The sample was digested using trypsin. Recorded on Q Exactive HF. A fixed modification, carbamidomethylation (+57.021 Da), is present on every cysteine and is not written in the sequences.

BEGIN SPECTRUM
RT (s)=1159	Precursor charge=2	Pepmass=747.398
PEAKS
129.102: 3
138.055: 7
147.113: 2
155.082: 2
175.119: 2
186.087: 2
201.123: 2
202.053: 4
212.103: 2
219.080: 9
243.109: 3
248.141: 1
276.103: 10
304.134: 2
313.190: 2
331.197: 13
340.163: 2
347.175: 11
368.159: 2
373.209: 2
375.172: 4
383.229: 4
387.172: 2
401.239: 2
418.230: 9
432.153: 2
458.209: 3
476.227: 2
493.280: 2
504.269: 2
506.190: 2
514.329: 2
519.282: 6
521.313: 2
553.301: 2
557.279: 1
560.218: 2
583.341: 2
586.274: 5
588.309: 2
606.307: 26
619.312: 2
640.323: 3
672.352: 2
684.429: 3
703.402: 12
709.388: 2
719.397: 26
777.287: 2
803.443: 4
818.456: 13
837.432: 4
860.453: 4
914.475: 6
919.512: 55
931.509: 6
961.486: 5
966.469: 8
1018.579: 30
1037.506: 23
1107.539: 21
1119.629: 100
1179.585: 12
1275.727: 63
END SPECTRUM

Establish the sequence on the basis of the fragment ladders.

Taking the precursor at m/z 747.398 with its charge of 2+, we get a neutral mass of 1492.781 Da.

In the y series, reading runs from the C-terminus and begins at water plus a proton (19.018):
y1 147.113: +128.095 = K
y3 331.197: +184.084 = a gap consistent with P + S
y4 418.230: +87.033 = S
y5 519.282: +101.052 = T
y6 606.307: +87.025 = S
y7 719.397: +113.090 = L/I
y8 818.456: +99.059 = V
y9 919.512: +101.056 = T
y10 1018.579: +99.067 = V
y11 1119.629: +101.050 = T
y 1275.727: +156.098 = a gap consistent with R, or G + V
MH+ exceeds the last y ion by 218.06, corresponding to a gap consistent with A + M(+15.99), or M + S

Series: b; read from: N-terminus; start: a proton (1.007):
b2 219.080: +218.073 = a gap consistent with A + M(+15.99), or M + S
b3 276.103: +57.023 = G
b4 375.172: +99.069 = V

What the steps support is {218.073}GVTVTVLSTS{184.084}K; they leave the rest open. Each L may be isoleucine.

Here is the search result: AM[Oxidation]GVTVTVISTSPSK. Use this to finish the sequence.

Gap 218.073 -> AM[Oxidation] (218.073)
Gap 184.084 -> PS (184.085)
Total: 1492.781 Da calculated, 1492.781 Da from the precursor.

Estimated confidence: almost certain, 99%
Explained peaks: 147.113 = y1; 331.197 = y3; 418.230 = y4; 519.282 = y5; 606.307 = y6; 719.397 = y7; 818.456 = y8; 919.512 = y9; 1018.579 = y10; 1119.629 = y11; 1275.727 = y13; 219.080 = b2; 276.103 = b3; 375.172 = b4; 129.102 = y1-H2O; 313.190 = y3-H2O; 588.309 = y6-H2O; 155.082 = b2-CH4SO; 212.103 = b3-CH4SO; 458.209 = b5-H2O; 557.279 = b6-H2O; 347.175 = a4; 201.123 = int(VT); 304.134 = int(M[Oxidation]GV); 401.239 = int(VTVT)